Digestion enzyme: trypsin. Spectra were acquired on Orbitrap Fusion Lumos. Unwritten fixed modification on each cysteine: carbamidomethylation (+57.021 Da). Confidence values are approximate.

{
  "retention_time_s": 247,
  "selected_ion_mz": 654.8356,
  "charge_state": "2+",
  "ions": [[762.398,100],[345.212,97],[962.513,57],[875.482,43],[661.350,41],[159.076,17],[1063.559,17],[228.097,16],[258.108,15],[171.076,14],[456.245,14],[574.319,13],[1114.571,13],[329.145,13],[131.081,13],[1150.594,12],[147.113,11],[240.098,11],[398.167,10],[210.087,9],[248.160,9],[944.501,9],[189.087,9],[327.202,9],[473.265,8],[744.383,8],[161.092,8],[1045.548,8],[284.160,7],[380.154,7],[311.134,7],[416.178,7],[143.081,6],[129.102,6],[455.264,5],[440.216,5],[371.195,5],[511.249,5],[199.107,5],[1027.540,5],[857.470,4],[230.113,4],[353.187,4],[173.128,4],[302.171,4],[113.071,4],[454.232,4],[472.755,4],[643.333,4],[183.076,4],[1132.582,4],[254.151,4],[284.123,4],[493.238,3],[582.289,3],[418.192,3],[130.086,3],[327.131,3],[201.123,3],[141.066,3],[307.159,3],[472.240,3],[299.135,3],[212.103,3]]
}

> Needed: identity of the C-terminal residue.
K, lysine.

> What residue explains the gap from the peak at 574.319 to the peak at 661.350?
Observed difference: 87.031. Matching residue: serine (S). Residue mass: 87.032.

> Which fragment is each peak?
  147.113 y1 +K
  248.160 y2 +T
  345.212 y3 +P
  574.319 y5 +TQ
  661.350 y6 +S
  762.398 y7 +T
  875.482 y8 +L
  962.513 y9 +S
  1063.559 y10 +T
  1150.594 y11 +S
  159.076 b2 +AS
  129.102 y1-18
  130.086 y1-17
  327.202 y3-18
  455.264 y4-18
  456.245 y4-17
  744.383 y7-18
  857.470 y8-18
  944.501 y9-18
  472.755 y9-18^2+
  1045.548 y10-18
  1132.582 y11-18
  141.066 b2-18
  228.097 b3-18
  329.145 b4-18
  416.178 b5-18
  131.081 a2
  161.092 int ST-28
  171.076 int ST-18
  173.128 int SL-28
  189.087 int ST
  199.107 int PT
  201.123 int SL
  212.103 int TQ-18
  230.113 int TQ
  284.160 int TSL-18
  302.171 int TSL
  418.192 int TSTQ

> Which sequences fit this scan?
ASSTSLTSTQPTK, probability 99%

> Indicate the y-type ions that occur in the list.
y1, y2, y3, y5, y6, y7, y8, y9, y10 and y11.

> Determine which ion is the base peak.
mz=762.398; ion=y7; description=the last 7 residues (TSTQPTK), charge 1+

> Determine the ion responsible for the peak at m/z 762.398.
Assignment for m/z 762.398: y7, i.e. the last 7 residues (TSTQPTK), charge 1+.

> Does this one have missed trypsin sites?
Zero missed sites.